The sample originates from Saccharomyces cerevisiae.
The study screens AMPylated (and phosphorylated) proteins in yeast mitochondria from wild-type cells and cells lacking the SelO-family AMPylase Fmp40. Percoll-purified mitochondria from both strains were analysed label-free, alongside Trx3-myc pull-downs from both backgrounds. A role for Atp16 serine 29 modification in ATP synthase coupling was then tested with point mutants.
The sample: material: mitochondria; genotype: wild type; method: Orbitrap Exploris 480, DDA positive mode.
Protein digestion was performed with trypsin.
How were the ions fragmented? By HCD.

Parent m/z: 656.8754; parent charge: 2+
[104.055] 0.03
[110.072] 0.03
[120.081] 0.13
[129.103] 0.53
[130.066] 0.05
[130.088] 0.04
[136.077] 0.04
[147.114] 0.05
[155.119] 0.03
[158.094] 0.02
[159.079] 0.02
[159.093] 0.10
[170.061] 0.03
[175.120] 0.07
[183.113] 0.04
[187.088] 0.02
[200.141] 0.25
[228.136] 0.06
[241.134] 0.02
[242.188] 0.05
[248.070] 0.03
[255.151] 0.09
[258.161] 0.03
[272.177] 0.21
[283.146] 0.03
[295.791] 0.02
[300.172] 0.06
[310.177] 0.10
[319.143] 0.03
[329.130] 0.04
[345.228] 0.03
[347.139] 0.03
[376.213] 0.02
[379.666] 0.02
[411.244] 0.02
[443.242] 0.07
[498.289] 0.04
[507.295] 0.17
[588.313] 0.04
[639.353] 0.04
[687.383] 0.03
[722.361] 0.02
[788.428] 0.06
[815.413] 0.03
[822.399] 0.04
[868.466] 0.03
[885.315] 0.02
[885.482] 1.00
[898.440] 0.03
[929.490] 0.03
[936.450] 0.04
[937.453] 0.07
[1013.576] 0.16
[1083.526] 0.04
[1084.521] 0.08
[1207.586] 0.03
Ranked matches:
* WLKPTVNEVAR: 0.99
PTMs: none
Intensity explained: 49%
Taxon: Saccharomyces cerevisiae
Precursor neutral mass: 1311.736 Da
Fragment ions:
158.094 y1-NH3+
159.093 W immonium
175.120 y1+
242.188 int. LK
272.177 a2+
300.172 b2+
345.228 y3+
411.244 b3-NH3+
443.242 y8++
498.289 y9-H2O++
507.295 y9++
588.313 y5+
687.383 y6+
788.428 y7+
868.466 y8-NH3+
885.482 y8+
1013.576 y9+